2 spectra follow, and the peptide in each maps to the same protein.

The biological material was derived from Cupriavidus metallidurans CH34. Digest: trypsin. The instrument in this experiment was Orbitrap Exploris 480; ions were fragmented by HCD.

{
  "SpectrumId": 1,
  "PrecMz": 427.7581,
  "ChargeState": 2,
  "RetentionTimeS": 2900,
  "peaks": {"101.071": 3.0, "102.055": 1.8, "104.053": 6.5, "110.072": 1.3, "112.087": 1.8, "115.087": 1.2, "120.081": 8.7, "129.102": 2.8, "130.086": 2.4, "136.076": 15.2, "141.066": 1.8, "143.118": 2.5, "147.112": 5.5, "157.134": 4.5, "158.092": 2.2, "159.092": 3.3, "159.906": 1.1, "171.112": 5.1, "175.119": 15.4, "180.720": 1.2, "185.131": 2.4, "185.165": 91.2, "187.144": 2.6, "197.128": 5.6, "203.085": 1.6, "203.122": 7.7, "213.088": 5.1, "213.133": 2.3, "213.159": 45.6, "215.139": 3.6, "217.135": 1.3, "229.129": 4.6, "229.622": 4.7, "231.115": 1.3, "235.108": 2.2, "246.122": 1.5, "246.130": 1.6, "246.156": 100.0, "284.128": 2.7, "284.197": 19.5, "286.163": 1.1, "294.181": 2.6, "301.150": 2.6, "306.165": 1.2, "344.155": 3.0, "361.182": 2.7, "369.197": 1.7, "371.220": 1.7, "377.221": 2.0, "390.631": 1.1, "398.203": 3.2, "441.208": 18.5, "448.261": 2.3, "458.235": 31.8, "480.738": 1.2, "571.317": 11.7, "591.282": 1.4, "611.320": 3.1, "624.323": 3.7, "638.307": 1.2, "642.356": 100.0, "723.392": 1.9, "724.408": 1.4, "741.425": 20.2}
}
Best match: IVALPDAR
P(correct): 0.99
Labelled peaks: 112.09 Imm-R-NH3 | 143.12 int(VA-CO) | 158.09 y1-NH3 | 171.11 int(VA) | 175.12 y1 | 185.17 a2 | 213.09 int(PD) | 213.16 b2 | 229.13 y2-NH3 | 229.62 y4++ | 246.16 y2 | 284.20 b3 | 286.16 y5++ | 344.16 y3-NH3 | 361.18 y3 | 441.21 y4-NH3 | 458.24 y4 | 571.32 y5 | 642.36 y6 | 741.43 y7

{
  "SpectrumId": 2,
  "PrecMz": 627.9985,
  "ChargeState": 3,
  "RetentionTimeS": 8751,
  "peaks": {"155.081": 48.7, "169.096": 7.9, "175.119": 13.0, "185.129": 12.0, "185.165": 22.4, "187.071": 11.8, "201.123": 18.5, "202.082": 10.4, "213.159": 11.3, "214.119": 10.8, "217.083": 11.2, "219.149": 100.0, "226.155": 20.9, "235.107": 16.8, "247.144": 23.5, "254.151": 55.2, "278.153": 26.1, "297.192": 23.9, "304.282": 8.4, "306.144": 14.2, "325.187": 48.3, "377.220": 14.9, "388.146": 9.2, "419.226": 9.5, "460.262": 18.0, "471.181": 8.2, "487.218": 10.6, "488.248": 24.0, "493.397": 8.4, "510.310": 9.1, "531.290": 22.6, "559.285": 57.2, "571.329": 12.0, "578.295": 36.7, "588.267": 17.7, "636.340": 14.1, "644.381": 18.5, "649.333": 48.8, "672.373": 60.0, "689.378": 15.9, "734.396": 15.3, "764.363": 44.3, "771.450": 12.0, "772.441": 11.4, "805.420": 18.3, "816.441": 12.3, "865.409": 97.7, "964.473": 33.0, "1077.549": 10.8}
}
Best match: VFPGVAYALVTDASNVMK
P(correct): 0.99
Labelled peaks: 155.08 int(PG) | 185.13 int(AL) | 185.17 int(LV-CO) | 187.07 int(DA) | 201.12 int(VT) | 202.08 int(SN) | 213.16 int(LV) | 214.12 int(NV) | 217.08 int(TD) | 219.15 a2 | 235.11 int(AY) | 247.14 b2 | 254.15 int(PGV) | 278.15 y2 | 306.14 int(AYA) | 325.19 int(PGVA) | 377.22 y3 | 388.15 int(DASN) | 419.23 int(AYAL) | 488.25 int(PGVAY) | 559.29 int(PGVAYA) | 571.33 b6 | 578.30 y5 | 649.33 y6 | 734.40 b7 | 764.36 y7 | 805.42 b8 | 865.41 y8 | 964.47 y9 | 1077.55 y10

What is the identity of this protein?
LysM domain-containing protein (Rmet_3566, Q1LHD8).

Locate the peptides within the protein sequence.
IVALPDAR (152-159), VFPGVAYALVTDASNVMK (332-349).

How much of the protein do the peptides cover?
26 of 358 residues covered (7%).